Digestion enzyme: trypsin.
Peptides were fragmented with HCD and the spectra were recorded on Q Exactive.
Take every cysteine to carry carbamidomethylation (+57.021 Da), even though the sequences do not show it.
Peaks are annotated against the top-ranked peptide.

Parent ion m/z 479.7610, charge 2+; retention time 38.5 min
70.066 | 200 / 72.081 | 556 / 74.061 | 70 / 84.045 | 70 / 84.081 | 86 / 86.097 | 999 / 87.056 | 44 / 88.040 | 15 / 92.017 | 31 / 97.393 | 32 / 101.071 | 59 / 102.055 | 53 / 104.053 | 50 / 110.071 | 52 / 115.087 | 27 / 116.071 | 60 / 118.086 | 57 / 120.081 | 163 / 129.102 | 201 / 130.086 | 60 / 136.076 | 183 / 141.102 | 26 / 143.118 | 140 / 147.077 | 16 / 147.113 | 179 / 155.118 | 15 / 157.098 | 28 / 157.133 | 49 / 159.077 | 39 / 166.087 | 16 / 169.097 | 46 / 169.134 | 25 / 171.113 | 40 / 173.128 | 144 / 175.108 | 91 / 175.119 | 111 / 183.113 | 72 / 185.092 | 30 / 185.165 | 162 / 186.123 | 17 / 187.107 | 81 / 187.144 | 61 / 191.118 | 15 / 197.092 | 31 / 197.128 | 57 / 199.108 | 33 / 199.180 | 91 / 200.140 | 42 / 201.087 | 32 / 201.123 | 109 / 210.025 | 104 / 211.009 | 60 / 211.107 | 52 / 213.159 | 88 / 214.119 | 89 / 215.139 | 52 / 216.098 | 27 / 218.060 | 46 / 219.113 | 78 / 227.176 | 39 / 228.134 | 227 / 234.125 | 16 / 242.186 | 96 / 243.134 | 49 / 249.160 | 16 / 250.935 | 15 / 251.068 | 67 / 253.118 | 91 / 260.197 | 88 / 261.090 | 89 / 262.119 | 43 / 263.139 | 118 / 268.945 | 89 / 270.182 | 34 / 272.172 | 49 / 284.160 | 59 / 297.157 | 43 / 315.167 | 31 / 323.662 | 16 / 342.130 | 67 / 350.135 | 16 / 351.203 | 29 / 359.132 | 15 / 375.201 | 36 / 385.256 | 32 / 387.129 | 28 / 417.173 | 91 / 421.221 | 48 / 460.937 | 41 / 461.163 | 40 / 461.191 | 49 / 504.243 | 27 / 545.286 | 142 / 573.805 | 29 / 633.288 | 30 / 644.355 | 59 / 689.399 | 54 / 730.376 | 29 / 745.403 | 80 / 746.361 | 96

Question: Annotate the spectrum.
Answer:
70.066 → immonium P
72.081 → immonium V
74.061 → immonium T
86.097 → immonium L/I
87.056 → immonium N
175.119 → y1
186.123 → a2
197.092 → b2-NH3
214.119 → b2
272.172 → y2
297.157 → b3-H2O
315.167 → b3
385.256 → y3
421.221 → y7-H2O^2+
545.286 → y4
644.355 → y5
745.403 → y6

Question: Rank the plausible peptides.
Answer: VNTVCLPR 99%

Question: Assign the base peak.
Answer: The peak at m/z 86.097 is the ion immonium L/I, which here means the immonium ion of leucine or isoleucine.

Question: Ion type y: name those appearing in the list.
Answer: y1, y2, y3, y4, y5 and y6.

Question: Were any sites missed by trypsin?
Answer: Zero.

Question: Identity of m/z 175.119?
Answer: Peak at m/z 175.119, assigned y1: the last residue (R), charge 1+.